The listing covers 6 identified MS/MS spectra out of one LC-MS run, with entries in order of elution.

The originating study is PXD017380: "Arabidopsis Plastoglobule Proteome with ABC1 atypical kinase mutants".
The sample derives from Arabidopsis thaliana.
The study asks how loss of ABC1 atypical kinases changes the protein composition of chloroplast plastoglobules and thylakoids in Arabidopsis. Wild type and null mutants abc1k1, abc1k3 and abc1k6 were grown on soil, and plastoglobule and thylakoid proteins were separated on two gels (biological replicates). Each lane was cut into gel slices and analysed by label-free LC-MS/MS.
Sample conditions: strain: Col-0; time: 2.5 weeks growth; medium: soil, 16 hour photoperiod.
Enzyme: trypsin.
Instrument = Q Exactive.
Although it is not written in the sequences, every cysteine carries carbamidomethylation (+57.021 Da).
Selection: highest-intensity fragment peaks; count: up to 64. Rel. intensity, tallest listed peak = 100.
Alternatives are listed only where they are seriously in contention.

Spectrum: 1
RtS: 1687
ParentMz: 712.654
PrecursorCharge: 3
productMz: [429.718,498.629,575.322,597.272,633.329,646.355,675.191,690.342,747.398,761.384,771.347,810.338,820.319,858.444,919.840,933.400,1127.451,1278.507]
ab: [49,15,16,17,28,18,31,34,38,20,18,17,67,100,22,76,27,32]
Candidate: (ac)-M(ox)DRTEEIEESPAGPSSGSAK
Match confidence: 90%
Labelled peaks: y10²⁺ at 429.718, y7 at 633.329, y8 at 690.342, y9 at 761.384, b6 at 820.319, y10 at 858.444, b7 at 933.400, b10 at 1278.507

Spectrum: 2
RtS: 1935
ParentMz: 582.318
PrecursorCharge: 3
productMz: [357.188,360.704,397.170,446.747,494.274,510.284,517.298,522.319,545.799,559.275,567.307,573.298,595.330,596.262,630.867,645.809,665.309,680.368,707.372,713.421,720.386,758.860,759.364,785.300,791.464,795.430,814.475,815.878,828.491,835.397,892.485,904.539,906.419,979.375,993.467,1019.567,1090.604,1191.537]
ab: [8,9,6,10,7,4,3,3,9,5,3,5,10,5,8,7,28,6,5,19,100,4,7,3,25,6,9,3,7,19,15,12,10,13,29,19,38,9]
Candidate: AAQDVAVADLAPTHPIR
Match confidence: 90%
Labelled peaks: y9²⁺ at 510.284, y4 at 522.319, y10²⁺ at 545.799, y11²⁺ at 595.330, y12²⁺ at 630.867, y7 at 791.464, y8 at 904.539, y9 at 1019.567, y10 at 1090.604

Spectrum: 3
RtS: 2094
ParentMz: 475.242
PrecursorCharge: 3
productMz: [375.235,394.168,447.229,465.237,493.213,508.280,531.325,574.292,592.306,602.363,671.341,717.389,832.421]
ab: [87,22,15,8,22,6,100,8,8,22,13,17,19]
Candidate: ETYVVDDAGVLSR
Match confidence: 99%
Labelled peaks: y3 at 375.235, b3 at 394.168, y5 at 531.325, b5-H2O at 574.292, b5 at 592.306, y6 at 602.363, y7 at 717.389, y8 at 832.421

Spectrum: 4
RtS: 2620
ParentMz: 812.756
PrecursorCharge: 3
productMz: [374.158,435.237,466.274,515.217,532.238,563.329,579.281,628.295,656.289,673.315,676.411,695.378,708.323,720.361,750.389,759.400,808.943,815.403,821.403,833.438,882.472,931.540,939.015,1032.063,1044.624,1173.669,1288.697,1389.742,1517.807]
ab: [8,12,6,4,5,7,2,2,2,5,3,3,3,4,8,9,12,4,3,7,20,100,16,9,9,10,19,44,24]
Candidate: GMNAWLFVQTDEIPSAIKPYR
Match confidence: 99%
Labelled peaks: y3 at 435.237, y8²⁺ at 466.274, y4 at 563.329, b6-NH3 at 656.289, b6 at 673.315, y5 at 676.411, y12²⁺ at 695.378, y13²⁺ at 759.400, y14²⁺ at 808.943, y15²⁺ at 882.472, y8 at 931.540, y16²⁺ at 939.015, y17²⁺ at 1032.063, y9 at 1044.624, y10 at 1173.669, y11 at 1288.697, y12 at 1389.742, y13 at 1517.807

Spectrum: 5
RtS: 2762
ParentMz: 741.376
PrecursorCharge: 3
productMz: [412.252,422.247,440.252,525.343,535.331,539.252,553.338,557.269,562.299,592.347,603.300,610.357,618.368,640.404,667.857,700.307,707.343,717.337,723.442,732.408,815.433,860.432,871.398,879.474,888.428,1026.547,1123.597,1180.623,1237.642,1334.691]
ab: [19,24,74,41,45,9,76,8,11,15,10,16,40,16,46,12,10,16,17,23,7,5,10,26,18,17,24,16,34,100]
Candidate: GLAGSGNPAYPGGPFFNPLGFGK
Match confidence: 90%
Labelled peaks: b7-H2O at 539.252, b7 at 557.269, y10²⁺ at 562.299, internal PFFNP at 603.300, y6 at 618.368, y13²⁺ at 667.857, b9-H2O at 707.343, y7 at 732.408, a10 at 860.432, b10-NH3 at 871.398, y8 at 879.474, b10 at 888.428, y9 at 1026.547, y10 at 1123.597, y11 at 1180.623, y12 at 1237.642, y13 at 1334.691

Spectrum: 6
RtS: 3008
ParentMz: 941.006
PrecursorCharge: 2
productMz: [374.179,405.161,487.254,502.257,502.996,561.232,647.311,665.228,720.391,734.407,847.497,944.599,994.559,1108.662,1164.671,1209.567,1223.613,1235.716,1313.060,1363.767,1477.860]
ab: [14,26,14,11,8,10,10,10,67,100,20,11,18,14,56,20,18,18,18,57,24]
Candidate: WAM(ox)LGAAGIFIPEFLTK
Match confidence: 90%
Labelled peaks: b3 at 405.161, internal FIPE at 487.254, y6 at 734.407, y7 at 847.497, y8 at 994.559, y10 at 1164.671, y11 at 1235.716, y13 at 1363.767